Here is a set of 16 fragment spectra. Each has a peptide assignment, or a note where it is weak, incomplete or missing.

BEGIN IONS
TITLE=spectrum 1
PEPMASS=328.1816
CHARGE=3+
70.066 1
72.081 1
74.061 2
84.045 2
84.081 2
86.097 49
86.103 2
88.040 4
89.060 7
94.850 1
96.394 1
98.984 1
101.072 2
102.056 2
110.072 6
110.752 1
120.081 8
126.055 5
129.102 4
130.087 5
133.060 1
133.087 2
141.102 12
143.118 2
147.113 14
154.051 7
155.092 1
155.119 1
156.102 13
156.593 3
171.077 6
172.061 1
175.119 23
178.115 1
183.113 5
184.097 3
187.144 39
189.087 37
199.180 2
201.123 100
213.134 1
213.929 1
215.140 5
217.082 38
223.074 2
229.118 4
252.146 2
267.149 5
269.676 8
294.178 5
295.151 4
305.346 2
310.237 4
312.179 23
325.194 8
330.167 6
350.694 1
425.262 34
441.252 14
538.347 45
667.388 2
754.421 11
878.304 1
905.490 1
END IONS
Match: DISELLHR
Probability correct: 99%
Fragment annotation:
a2: 201.123
imm L/I: 86.097
y4: 538.347
SE internal: 217.082
SE-CO internal: 189.087
y3: 425.262
y2: 312.179
y1: 175.119
y6: 754.421
y4 2+: 269.676
y5-H2O 2+: 325.194
ISE internal: 330.167
imm H: 110.072
b2: 229.118
a1: 88.040
y2-NH3: 295.151
y2 2+: 156.593
y5: 667.388
imm E-H2O: 84.045
y6 3+: 252.146
imm E: 102.056
y3 2+: 213.134

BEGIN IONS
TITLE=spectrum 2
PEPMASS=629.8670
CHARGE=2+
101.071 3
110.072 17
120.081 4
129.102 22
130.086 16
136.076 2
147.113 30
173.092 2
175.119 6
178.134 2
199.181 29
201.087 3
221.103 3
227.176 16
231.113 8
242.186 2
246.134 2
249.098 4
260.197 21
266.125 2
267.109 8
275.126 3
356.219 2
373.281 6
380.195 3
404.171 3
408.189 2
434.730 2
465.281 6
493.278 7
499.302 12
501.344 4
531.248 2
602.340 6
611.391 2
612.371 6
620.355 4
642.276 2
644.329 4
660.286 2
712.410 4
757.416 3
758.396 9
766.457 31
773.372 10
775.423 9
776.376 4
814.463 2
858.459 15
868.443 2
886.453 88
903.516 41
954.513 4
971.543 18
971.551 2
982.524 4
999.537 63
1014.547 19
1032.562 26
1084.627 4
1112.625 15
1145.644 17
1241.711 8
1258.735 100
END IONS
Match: LLEHHQQLIK
Probability correct: 99%
Fragment annotation:
parent: 1258.735
b7: 886.453
b8: 999.537
y7: 903.516
y6: 766.457
y1: 147.113
a2: 199.181
y8: 1032.562
y1-H2O: 129.102
y2: 260.197
y8-H2O: 1014.547
a8: 971.543
imm H: 110.072
y9: 1145.644
b2: 227.176
y1-NH3: 130.086
a7: 858.459
b9: 1112.625
b6: 758.396
EH internal: 267.109
b4: 493.278
a4: 465.281
y3: 373.281
y5-NH3: 612.371
y4: 501.344
EH-H2O internal: 249.098
a9: 1084.627
imm Q: 101.071
LEH internal: 380.195
HH internal: 275.126
EHH internal: 404.171
b7-H2O: 868.443
HQ internal: 266.125
y2-H2O: 242.186
b7-H2O 2+: 434.730
b3: 356.219

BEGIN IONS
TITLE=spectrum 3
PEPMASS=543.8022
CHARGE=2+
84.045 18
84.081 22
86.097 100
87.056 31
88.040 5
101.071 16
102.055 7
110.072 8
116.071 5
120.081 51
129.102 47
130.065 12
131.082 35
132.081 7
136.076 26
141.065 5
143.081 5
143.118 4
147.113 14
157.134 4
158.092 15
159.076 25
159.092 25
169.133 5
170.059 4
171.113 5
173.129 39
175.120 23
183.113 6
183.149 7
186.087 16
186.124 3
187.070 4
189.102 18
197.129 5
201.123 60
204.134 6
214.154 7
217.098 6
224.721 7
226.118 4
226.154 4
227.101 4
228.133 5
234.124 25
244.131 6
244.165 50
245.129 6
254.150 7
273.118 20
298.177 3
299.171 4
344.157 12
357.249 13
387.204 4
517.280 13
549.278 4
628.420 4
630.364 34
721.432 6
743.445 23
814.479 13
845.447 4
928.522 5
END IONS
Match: SANALLC[Carbamidomethyl]LPK
Probability correct: 99%
Fragment annotation:
imm L/I: 86.097
y2: 244.165
y1-H2O: 129.102
a2: 131.082
y5: 630.364
imm N: 87.056
b2: 159.076
y6: 743.445
imm K-NH3: 84.081
b3: 273.118
y1: 147.113
y7: 814.479
y3: 357.249
y4: 517.280
b4: 344.157
a3: 245.129
y8: 928.522
b2-H2O: 141.065
y2-H2O: 226.154
LLC[Carbamidomethyl] internal: 387.204
NAL internal: 299.171

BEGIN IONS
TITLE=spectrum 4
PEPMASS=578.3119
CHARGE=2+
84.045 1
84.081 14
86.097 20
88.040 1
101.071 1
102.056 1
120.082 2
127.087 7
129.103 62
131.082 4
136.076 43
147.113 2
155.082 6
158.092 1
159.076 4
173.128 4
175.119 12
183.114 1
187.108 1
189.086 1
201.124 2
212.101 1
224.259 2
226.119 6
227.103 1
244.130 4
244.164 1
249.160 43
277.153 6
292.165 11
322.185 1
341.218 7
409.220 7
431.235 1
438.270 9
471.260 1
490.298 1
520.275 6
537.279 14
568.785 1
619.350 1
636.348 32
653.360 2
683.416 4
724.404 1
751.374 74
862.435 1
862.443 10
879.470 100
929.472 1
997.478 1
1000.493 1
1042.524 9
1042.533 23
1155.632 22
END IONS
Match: LYKDVQSFR
Probability correct: 99%
Fragment annotation:
y7: 879.470
y6: 751.374
a2: 249.160
imm Y: 136.076
y5: 636.348
y8: 1042.533
imm L/I: 86.097
imm K-NH3: 84.081
y4: 537.279
y1: 175.119
YK internal: 292.165
y7-NH3: 862.443
y3: 409.220
b4: 520.275
b2: 277.153
KD internal: 244.130
imm F: 120.082
imm Q: 101.071
y2: 322.185
imm Q-NH3: 84.045
b5: 619.350
y1-NH3: 158.092
KDVQ internal: 471.260
y7-H2O 2+: 431.235
imm D: 88.040

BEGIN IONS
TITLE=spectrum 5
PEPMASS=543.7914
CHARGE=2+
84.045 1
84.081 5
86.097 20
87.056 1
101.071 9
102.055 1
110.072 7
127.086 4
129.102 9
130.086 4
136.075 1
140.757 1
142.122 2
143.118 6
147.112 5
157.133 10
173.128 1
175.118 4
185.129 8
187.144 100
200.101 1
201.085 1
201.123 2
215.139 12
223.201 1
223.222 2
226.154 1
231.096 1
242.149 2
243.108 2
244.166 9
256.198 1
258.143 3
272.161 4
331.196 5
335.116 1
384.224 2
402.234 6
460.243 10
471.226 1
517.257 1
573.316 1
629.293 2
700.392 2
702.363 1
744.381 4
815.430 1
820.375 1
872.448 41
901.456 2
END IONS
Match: TIGANLDASPK
Probability correct: 99%
Fragment annotation:
a2: 187.144
y9: 872.448
imm L/I: 86.097
b2: 215.139
y1-H2O: 129.102
y2: 244.166
y4: 402.234
y3: 331.196
y1: 147.112
imm K-NH3: 84.081
y7: 744.381
b3: 272.161
y1-NH3: 130.086
y4-H2O: 384.224
GAN internal: 243.108
IGA internal: 242.149
y2-H2O: 226.154
y8: 815.430
y5: 517.257
imm N: 87.056

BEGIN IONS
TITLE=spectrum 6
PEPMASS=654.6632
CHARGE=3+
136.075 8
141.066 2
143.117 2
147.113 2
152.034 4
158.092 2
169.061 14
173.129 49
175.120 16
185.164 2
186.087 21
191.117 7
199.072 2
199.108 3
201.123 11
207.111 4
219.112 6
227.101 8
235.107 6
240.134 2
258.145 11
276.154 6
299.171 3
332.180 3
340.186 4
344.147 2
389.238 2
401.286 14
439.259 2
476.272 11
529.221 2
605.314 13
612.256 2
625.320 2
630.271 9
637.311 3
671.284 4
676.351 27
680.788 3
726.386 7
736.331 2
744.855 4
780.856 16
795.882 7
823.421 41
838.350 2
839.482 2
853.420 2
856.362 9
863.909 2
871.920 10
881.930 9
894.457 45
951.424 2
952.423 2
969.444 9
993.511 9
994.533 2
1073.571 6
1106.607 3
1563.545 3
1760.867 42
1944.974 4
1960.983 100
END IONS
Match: GQLDDTPELVAFAESLEK
Probability correct: 99%
Fragment annotation:
y8: 894.457
y7: 823.421
y6: 676.351
b2: 186.087
b2-NH3: 169.061
y5: 605.314
y2-H2O: 258.145
y4: 476.272
b8: 856.362
b9: 969.444
b6: 630.271
y2: 276.154
PEL internal: 340.186
y10: 1106.607
b3: 299.171
b6-H2O: 612.256
y3: 389.238
b9-NH3: 952.423
b5: 529.221
b8-H2O: 838.350
y1: 147.113
LDD internal: 344.147
a2: 158.092

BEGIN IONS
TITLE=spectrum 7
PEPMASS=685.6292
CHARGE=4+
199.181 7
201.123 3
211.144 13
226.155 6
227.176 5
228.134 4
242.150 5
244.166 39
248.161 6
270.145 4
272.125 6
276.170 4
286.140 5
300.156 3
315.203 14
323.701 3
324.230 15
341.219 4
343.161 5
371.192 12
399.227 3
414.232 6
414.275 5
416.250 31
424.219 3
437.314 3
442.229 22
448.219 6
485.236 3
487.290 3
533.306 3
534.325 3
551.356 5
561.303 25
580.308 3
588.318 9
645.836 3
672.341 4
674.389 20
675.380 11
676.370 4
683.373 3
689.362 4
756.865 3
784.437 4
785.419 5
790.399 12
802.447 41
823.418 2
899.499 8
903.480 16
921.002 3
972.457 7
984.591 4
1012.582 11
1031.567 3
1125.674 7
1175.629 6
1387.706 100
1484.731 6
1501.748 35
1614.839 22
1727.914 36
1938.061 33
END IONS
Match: FKGDIIQPILLNPDGSKLDTSAPATK
Probability correct: 99%
Fragment annotation:
y14: 1387.706
b7: 802.447
y17: 1727.914
y15: 1501.748
y19: 1938.061
y4: 416.250
b5: 561.303
y16: 1614.839
b6: 674.389
y9: 903.480
PIL internal: 324.230
PI internal: 211.144
y8: 790.399
b9: 1012.582
y12 2+: 588.318
b8: 899.499
b10: 1125.674
II-CO internal: 199.181
b4: 448.219
y2: 248.161
y12: 1175.629
y15-NH3: 1484.731
GDI internal: 286.140
II internal: 227.176
IQ internal: 242.150
b7-NH3: 785.419
PILLN internal: 551.356
a9: 984.591
PAT internal: 270.145
LN internal: 228.134
LLN internal: 341.219
b2: 276.170
b7-H2O: 784.437
y13 2+: 645.836
PILL internal: 437.314
y10: 1031.567
a5: 533.306
y18 2+: 921.002
y5: 487.290
PDGSK internal: 485.236
y4-NH3: 399.227

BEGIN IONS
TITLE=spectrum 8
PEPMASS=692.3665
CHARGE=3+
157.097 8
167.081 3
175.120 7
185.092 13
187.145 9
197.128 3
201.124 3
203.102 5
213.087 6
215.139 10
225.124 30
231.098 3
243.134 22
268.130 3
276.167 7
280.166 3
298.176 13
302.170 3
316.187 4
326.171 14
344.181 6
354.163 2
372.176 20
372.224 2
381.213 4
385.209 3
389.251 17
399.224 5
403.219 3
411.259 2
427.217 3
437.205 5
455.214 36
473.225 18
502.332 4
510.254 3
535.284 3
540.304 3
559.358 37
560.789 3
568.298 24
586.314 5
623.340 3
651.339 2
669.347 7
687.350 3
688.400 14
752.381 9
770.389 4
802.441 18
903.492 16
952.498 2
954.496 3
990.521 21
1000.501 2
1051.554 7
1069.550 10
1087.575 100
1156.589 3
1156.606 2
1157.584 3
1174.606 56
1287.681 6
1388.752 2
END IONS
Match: [Acetyl]-SLETLTTISPSTNEGILTR
Probability correct: 99%
Fragment annotation:
y10: 1087.575
y11: 1174.606
y5: 559.358
b4-H2O: 455.214
b2-H2O: 225.124
b5-H2O: 568.298
b2: 243.134
y9: 990.521
b3: 372.176
b4: 473.225
y7: 802.441
y3: 389.251
y8: 903.492
y6: 688.400
ISP internal: 298.176
SP internal: 185.092
a2: 215.139
SP-CO internal: 157.097
y2: 276.167
y1: 175.120
b6-H2O: 669.347
ET-H2O internal: 213.087
a3: 344.181
y12: 1287.681
TT internal: 203.102
TISP internal: 399.224
b5: 586.314
b7-H2O: 770.389
TLT internal: 316.187
y4: 502.332
IS internal: 201.124
SP-H2O internal: 167.081
ISP-H2O internal: 280.166
y11-NH3: 1157.584
ET internal: 231.098
TTIS internal: 403.219
ISPS internal: 385.209
b6: 687.350
y11-H2O: 1156.589
y10-H2O 2+: 535.284
TIS internal: 302.170
y13: 1388.752
b3-H2O: 354.163
y3-NH3: 372.224

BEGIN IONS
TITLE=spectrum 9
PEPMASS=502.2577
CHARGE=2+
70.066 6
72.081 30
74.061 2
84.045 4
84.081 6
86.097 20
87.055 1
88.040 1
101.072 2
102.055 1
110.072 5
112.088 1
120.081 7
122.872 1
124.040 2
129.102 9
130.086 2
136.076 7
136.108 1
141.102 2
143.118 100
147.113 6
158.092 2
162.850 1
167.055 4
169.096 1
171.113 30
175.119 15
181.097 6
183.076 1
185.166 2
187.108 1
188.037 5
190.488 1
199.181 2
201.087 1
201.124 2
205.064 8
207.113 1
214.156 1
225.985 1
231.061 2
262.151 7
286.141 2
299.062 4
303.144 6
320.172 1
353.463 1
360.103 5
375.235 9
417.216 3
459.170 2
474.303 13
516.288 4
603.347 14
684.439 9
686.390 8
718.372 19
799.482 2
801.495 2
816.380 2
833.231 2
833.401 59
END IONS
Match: AVDDEVLSR
Probability correct: 99%
Fragment annotation:
a2: 143.118
y7: 833.401
imm V: 72.081
b2: 171.113
imm L/I: 86.097
y6: 718.372
y1: 175.119
y5: 603.347
y4: 474.303
y3: 375.235
y2: 262.151
DDE internal: 360.103
imm E-H2O: 84.045
y1-NH3: 158.092
y7-NH3: 816.380
VDDE internal: 459.170
b3: 286.141
LS internal: 201.124
DD internal: 231.061
imm E: 102.055
imm D: 88.040
imm R-NH3: 112.088

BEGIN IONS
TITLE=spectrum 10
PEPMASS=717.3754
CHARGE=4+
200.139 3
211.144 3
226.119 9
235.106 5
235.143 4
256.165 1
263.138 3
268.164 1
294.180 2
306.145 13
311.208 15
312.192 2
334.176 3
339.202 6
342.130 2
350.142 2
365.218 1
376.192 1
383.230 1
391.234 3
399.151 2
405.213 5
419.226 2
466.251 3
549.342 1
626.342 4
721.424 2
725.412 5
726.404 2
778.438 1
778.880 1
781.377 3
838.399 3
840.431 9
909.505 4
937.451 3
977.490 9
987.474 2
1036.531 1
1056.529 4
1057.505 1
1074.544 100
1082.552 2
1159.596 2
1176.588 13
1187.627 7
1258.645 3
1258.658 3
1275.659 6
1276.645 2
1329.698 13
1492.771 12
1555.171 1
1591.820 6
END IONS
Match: AGPIPITAGPEDGVVYAAIPHDVHLNSR
Probability correct: 99%
Fragment annotation:
y9: 1074.544
a4: 311.208
y12: 1329.698
b13: 1176.588
YAA internal: 306.145
y13: 1492.771
y8: 977.490
y7: 840.431
b3: 226.119
y10: 1187.627
b14: 1275.659
y14: 1591.820
b4: 339.202
VYAA internal: 405.213
y6: 725.412
YA internal: 235.106
y5: 626.342
VY-CO internal: 235.143
y9-H2O: 1056.529
VYA internal: 334.176
PI internal: 211.144
VY internal: 263.138
y11: 1258.658
PIT internal: 312.192
GPED internal: 399.151
GVVY internal: 419.226
b8: 721.424
PIT-H2O internal: 294.180
PED internal: 342.130
y22 2+: 1159.596
b6: 549.342
b9: 778.438
PITA internal: 383.230
GPI internal: 268.164
GPIP internal: 365.218
y3: 376.192
GVV internal: 256.165
y19-NH3 2+: 1036.531
y9-NH3: 1057.505

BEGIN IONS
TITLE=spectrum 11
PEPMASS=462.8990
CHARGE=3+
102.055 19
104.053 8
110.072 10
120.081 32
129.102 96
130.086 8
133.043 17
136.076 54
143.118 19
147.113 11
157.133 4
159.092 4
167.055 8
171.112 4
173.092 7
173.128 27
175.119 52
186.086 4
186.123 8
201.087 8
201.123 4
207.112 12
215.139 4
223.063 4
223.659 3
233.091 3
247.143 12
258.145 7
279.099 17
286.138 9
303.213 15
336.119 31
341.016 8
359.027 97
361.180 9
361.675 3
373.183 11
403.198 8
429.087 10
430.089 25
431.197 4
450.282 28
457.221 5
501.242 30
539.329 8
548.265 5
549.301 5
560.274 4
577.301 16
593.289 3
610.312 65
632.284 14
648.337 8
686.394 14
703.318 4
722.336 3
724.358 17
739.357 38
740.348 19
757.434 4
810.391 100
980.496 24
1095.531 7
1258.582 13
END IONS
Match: KYDGIAEC[Carbamidomethyl]FKR
Probability correct: 99%
Fragment annotation:
y6: 810.391
y4: 610.312
imm Y: 136.076
y1: 175.119
y5: 739.357
imm F: 120.081
YDG internal: 336.119
y3: 450.282
y8: 980.496
GI-CO internal: 143.118
imm E: 102.055
imm C(cam): 133.043
YD internal: 279.099
b5: 577.301
y2: 303.213
y10: 1258.582
DGI internal: 286.138
y5-H2O 2+: 361.180
AE internal: 201.087
b6: 648.337
AE-CO internal: 173.092
y9: 1095.531
y9 2+: 548.265
a5: 549.301
parent-NH3 3+: 457.221
GI internal: 171.112
b5-NH3: 560.274
y5-NH3: 722.336
y4-NH3: 593.289

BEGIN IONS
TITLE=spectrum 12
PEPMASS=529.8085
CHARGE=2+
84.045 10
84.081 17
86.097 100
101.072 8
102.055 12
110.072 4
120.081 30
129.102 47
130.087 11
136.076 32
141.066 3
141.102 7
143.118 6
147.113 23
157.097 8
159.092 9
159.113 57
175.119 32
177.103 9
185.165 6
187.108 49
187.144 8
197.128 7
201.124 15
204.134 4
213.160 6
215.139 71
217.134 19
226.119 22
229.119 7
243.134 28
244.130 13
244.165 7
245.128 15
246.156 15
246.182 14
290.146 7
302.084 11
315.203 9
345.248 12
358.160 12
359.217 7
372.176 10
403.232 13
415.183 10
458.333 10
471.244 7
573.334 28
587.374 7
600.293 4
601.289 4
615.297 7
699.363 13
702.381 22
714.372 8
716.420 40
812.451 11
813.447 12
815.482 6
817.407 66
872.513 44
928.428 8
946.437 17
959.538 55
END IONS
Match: VSGVEEIVVK
Probability correct: 99%
Fragment annotation:
imm L/I: 86.097
EI-CO internal: 215.139
a2: 159.113
y9: 959.538
b2: 187.108
y1-H2O: 129.102
y8: 872.513
y6: 716.420
EI internal: 243.134
y1: 147.113
b3-H2O: 226.119
imm K-NH3: 84.081
VE-CO internal: 201.124
y2: 246.182
b3: 244.130
y3: 345.248
imm E: 102.055
b8: 813.447
VEE internal: 358.160
y1-NH3: 130.087
GVEE internal: 415.183
EEI internal: 372.176
y4: 458.333
imm E-H2O: 84.045
b7: 714.372
GV internal: 157.097
VE internal: 229.119
VEEI internal: 471.244
y5: 587.374
y7: 815.482
IV internal: 213.160
IV-CO internal: 185.165
b6: 601.289

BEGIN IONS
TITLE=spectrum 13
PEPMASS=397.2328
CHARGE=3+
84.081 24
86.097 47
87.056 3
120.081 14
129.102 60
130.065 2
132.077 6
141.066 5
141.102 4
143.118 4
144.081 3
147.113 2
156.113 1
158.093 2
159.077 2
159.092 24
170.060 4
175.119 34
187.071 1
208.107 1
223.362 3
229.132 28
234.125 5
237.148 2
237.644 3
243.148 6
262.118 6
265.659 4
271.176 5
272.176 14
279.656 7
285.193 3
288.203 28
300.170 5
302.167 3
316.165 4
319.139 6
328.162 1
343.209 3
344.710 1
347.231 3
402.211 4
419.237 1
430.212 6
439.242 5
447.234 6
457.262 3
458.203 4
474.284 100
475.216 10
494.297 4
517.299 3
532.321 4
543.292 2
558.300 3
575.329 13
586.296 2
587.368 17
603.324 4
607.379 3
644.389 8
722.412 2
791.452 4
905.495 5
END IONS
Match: AVRFELLWR
Probability correct: 50%
Other contenders: AVRFELWLR (confidence 30%); something unlisted (confidence 20%)
The order of two neighbouring residues is in doubt.
Fragment annotation, assuming the first:
b4: 474.284
imm L/I: 86.097
y1: 175.119
b4-NH3 2+: 229.132
imm W: 159.092
y4: 587.368
imm F: 120.081
LW-CO internal: 272.176
a5: 575.329
LW internal: 300.170
b5: 603.324
a2: 143.118
b4 2+: 237.644
b5 2+: 302.167
y1-NH3: 158.093
b5-NH3: 586.296

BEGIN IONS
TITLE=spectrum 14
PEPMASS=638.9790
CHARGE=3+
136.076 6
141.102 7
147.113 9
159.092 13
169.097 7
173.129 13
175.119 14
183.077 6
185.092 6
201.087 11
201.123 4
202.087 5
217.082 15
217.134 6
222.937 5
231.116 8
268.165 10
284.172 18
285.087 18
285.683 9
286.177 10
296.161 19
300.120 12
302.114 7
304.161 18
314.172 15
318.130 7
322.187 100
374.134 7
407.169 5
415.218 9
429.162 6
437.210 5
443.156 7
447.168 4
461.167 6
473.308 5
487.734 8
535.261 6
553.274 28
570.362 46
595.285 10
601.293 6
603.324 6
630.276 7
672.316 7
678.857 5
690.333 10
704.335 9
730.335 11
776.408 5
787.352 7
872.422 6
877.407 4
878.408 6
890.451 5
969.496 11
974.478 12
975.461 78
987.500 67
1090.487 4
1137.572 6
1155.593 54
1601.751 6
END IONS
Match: [Acetyl]-ASITDTEPAPSIHPGDHK
Probability correct: 99%
Fragment annotation:
y9: 987.500
y11: 1155.593
y5: 553.274
b3-H2O: 296.161
y2: 284.172
b3: 314.172
TDT-H2O internal: 300.120
b2: 201.087
y9-H2O: 969.496
y6: 690.333
a3: 286.177
y1: 147.113
b4: 415.218
y6-H2O: 672.316
TDT internal: 318.130
y5-H2O: 535.261
y15: 1601.751
PAPSIH internal: 603.324
y17 3+: 601.293
b2-H2O: 183.077
y11-H2O: 1137.572
HPGD internal: 407.169
y8: 890.451
y8-NH3 2+: 437.210

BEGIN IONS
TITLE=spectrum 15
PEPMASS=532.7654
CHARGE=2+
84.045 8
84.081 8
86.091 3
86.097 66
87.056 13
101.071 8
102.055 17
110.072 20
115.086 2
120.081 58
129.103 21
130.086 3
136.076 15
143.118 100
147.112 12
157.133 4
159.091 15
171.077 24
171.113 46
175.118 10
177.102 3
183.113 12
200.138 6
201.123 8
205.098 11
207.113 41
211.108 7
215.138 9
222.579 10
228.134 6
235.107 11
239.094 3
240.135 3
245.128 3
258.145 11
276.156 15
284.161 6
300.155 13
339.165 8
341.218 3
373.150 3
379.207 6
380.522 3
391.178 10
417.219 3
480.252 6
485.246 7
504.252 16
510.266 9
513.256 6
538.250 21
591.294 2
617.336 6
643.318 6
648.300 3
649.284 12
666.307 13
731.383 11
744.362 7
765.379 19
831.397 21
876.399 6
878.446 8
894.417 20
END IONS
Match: GLEVQFDEK
Probability correct: 99%
Fragment annotation:
a2: 143.118
imm L/I: 86.097
imm F: 120.081
b2: 171.113
y1-H2O: 129.103
y4: 538.250
y7: 894.417
y6: 765.379
imm E: 102.055
y8 2+: 504.252
y2: 276.156
y5: 666.307
b3: 300.155
y1: 147.112
y5-NH3: 649.284
y2-H2O: 258.145
y3: 391.178
imm K-NH3: 84.081
imm E-H2O: 84.045
imm Q: 101.071
VQ internal: 228.134
VQ-CO internal: 200.138
y7-H2O: 876.399
y1-NH3: 130.086
y5-H2O: 648.300

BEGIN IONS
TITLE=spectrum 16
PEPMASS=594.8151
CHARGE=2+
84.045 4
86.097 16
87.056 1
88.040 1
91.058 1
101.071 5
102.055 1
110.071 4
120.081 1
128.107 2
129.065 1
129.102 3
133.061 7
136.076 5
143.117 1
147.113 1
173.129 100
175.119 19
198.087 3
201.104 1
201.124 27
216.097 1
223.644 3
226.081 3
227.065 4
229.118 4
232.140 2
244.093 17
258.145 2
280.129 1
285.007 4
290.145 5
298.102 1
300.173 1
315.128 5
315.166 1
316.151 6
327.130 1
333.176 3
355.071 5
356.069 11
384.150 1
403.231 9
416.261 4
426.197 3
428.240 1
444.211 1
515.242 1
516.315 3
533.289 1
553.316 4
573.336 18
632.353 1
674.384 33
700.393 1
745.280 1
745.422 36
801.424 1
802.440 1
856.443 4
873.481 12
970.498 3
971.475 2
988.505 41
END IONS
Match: SIDQATGLIDR
Probability correct: 99%
Fragment annotation:
a2: 173.129
y9: 988.505
y7: 745.422
y6: 674.384
b2: 201.124
y1: 175.119
y5: 573.336
DQ internal: 244.093
imm L/I: 86.097
y8: 873.481
y3: 403.231
b3: 316.151
y2: 290.145
imm Q: 101.071
DQA internal: 315.128
ID internal: 229.118
imm Q-NH3: 84.045
y4: 516.315
y9-H2O: 970.498
b4-H2O: 426.197
y9-NH3: 971.475
b5: 515.242
DQ-CO internal: 216.097
y8-H2O 2+: 428.240
imm D: 88.040
b4: 444.211

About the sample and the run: The analysed material came from Verticillium dahliae JR2. Mycelia grown 2 days in simulated xylem medium in light; GFP-trap pull-down; chloroform-methanol extraction; trypsin digestion with RapiGest; StageTip cleanup; LC-MS/MS on Q Exactive HF (HCD); MaxQuant/Perseus label-free analysis. The protease used was trypsin. The data come from Q Exactive HF. These are deconvoluted peaks, so an ion of higher charge, the precursor included, can appear at its 1+ m/z.